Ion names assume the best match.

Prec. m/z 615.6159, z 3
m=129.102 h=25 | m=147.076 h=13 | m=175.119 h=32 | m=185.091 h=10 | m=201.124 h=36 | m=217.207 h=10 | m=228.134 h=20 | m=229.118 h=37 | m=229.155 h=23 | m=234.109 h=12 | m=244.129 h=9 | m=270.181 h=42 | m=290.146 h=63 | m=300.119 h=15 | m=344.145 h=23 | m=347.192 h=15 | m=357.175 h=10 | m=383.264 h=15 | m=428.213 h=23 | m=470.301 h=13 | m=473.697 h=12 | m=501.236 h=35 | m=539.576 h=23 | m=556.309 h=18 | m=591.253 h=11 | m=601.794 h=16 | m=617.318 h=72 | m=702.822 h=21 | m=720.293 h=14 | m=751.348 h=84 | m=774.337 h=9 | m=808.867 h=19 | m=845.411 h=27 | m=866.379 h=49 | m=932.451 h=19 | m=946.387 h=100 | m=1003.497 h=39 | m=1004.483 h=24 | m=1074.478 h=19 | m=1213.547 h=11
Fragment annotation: 175.12 [y1] | 290.15 [y2] | 591.25 [y4] | 720.29 [y5] | 946.39 [y7] | 473.70 [y7^2] | 1074.48 [y8] | 601.79 [y9^2] | 702.82 [y11^2] | 751.35 [y12^2] | 501.24 [y12^3] | 808.87 [y13^2] | 539.58 [y13^3] | 866.38 [y14^2] | 229.12 [b2] | 344.15 [b3] | 201.12 [a2] | 185.09 [internal-PS] | 244.13 [internal-DK] | 300.12 [internal-DPS] | 428.21 [internal-PSDK] | 556.31 [internal-PSDKK]
Leading candidate: IDDPSDKKPEEWDDR
Est. probability: 0.99
Elemental formula: C78H117N21O31; Calculated mass: 1843.8224 Da; Explained intensity: 63%; Bonds covered: 11 of 14; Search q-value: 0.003; Protein match: Calmegin (Clgn, P52194); Location: 267-281; Neutral mass: 1843.826 Da; Cleavage: one end was not made by the enzyme; Stretches of unproven order: S5-D6, P9-E10, W12-D13

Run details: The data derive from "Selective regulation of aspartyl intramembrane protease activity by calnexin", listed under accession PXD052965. Taxonomy: Mus musculus. Conditions of this sample: material: testis; treatment: immunoprecipitation with anti-SPPL2c beads; extract: 0.5% DDM lysate, on-bead tryptic digest. Digestion of the proteins employed trypsin. These spectra were measured on Q Exactive HF.